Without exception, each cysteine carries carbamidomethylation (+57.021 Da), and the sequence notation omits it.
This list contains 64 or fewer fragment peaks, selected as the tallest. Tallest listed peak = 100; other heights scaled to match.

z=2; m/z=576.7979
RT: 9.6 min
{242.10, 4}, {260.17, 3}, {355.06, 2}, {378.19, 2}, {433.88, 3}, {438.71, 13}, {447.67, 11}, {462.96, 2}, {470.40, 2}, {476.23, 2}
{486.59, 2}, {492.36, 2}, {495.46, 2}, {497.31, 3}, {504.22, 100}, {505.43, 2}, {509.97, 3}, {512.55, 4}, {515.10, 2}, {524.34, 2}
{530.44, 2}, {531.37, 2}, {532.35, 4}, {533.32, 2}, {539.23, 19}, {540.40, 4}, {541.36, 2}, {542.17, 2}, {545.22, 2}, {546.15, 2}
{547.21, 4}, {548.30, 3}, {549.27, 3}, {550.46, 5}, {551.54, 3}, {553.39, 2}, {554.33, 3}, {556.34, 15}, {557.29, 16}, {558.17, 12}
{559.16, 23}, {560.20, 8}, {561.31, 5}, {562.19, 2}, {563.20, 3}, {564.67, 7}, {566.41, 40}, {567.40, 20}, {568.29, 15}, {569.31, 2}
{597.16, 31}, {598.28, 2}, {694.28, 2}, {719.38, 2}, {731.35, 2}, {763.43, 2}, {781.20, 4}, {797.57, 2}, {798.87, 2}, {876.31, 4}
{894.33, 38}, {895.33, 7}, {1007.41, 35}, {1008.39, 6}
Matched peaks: -
Proposed sequence: no confident match

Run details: In terms of species, the sample is from Drosophila melanogaster. Experimental condition: strain: Schneider 2 (S2) cells; material: cultured cells; medium: Sf-900II serum-free medium. Protein digestion was performed with trypsin. Expect fragment mass errors of up to 0.5 m/z.